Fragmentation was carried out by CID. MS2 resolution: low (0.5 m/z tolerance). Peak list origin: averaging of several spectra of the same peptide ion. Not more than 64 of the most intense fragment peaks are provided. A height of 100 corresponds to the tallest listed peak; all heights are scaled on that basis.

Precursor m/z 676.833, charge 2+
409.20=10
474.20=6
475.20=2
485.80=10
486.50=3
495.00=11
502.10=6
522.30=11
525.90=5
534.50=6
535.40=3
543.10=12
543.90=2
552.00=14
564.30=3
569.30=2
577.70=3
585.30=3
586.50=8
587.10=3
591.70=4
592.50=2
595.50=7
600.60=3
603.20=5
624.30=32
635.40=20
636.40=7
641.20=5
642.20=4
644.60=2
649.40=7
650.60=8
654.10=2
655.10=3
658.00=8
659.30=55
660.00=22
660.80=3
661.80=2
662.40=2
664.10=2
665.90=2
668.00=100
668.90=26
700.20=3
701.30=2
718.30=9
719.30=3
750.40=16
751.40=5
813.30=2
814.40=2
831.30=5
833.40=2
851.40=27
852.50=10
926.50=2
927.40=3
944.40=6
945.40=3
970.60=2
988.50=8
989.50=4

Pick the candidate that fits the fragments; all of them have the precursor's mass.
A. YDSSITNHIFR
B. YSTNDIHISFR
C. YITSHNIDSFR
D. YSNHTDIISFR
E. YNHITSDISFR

(D)
Number of matched b and y ions: 1 for A, 7 for B, 4 for C, 14 for D and 5 for E.

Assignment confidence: 0.99
Explained peaks:
- precursor-H2O++, 668.00
- y7+, 851.40
- y5+, 635.40
- y6+, 750.40
- y9++, 552.00
- y8++, 495.00
- y4+, 522.30
- y8-H2O++, 485.80
- y3+, 409.20
- y7+ isotope, 852.50
- b6+, 718.30
- y8+, 988.50
- y5+ isotope, 636.40
- a4+, 474.20
- b8+, 944.40
- b4+, 502.10
- b5+, 603.20
- y6+ isotope, 751.40
- b7+, 831.30
- y8+ isotope, 989.50
- b6-H2O+, 700.20
- b5-H2O+, 585.30
- b6+ isotope, 719.30
- b8+ isotope, 945.40
- b8-NH3+, 927.40
- b8-H2O+, 926.50
- b7-NH3+, 814.40
- y7-H2O+, 833.40
- b7-H2O+, 813.30